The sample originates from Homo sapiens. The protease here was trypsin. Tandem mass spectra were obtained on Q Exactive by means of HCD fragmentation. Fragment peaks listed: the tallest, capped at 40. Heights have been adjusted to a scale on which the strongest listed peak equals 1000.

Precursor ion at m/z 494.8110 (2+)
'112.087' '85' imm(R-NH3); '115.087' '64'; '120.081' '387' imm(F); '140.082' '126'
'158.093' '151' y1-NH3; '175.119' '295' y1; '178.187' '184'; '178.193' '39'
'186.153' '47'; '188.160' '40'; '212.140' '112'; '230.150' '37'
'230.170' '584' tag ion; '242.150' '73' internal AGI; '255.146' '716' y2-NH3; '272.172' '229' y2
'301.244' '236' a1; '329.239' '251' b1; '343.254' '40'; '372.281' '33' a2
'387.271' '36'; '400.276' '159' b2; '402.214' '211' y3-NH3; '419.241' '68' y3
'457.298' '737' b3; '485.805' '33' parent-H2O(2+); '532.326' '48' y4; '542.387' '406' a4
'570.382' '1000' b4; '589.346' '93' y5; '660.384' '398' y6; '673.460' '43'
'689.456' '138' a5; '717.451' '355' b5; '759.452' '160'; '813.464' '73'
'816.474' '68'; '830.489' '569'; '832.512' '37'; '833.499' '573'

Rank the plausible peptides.
(+229.16)-VAGIFPR [99%]